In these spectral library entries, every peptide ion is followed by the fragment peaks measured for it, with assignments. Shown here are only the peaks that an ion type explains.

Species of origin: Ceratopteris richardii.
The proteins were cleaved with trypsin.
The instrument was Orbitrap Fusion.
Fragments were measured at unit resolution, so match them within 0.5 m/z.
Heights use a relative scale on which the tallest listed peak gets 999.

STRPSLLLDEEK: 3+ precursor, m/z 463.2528
317.13 228 y5^2 or a3
321.68 141 b6^2
373.70 345 y6^2
378.20 999 b7^2
434.77 645 b8^2
442.06 39 b4
457.04 144 precursor-18^3
520.09 412 y4
521.10 101 y4 13C
529.04 32 b5
633.11 777 y5
634.11 247 y5 13C
746.22 124 y6
747.22 43 y6 13C
755.22 164 b7
756.28 49 b7 13C
ID confidence: 99%

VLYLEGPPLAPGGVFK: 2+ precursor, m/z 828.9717
590.41 167 a5
604.45 258 y6
618.27 207 b5
675.50 577 y7 or b6
723.22 422 y14^2
819.69 872 precursor-18^2
982.61 960 y10
983.61 692 y10 13C
1039.60 999 y11
1040.62 403 y11 13C
1053.62 336 b10
1168.74 171 y12
ID confidence: 99%